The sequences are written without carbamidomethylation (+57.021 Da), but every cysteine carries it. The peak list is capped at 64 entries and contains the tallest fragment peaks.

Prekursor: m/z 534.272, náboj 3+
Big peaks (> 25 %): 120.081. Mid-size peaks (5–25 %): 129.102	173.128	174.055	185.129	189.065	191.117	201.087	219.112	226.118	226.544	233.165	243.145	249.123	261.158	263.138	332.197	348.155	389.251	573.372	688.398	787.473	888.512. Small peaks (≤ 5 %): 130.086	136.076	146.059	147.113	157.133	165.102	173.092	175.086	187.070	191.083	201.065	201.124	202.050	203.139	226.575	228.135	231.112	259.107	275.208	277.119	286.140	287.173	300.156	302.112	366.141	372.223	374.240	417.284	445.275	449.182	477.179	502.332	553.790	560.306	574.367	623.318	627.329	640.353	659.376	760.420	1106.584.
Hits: {"FAEFW[Dioxidation]TVDAINKK": 0.90}
Modifications: dioxidation on W5
Chemical formula: C75H109N17O22
Monoisotopic mass: 1599.7933 Da
Bond coverage: 11 of 12
Protein match: ABC-type dipeptide transport system, periplasmic component (Ferpe_1837, H9UEE5)
Location: 195-207
Species: Fervidobacterium pennivorans
Order not shown by the fragments: F1-A2
What each peak is: y1+ (147.113), y2+ (275.208), y3+ (389.251), y4+ (502.332), y5+ (573.372), y6+ (688.398), y7+ (787.473), y8+ (888.512), y9+ (1106.584), y9++ (553.790), y10++ (627.329), b2+ (219.112), b3+ (348.155), y1-H2O+ (129.102), y1-NH3+ (130.086), y3-NH3+ (372.223), a2+ (191.117), int(AI-CO) (157.133), int(AE-CO) (173.092), int(TV-CO) (173.128), int(AI) (185.129), int(DA) (187.070), int(AE) (201.087), int(TV) (201.124), int(IN) (228.135), int(NK) (243.145), int(EF-CO) (249.123), int(EF-H2O) (259.107), int(EF) (277.119), int(VDA) (286.140), int(DAI) (300.156), imm(F) (120.081)

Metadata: The sample was sourced from Fervidobacterium pennivorans DSM 9078. The sample: strain: DSM 9078; genome: CP003260. Digestion protease: trypsin. The instrument used was Orbitrap Exploris 480.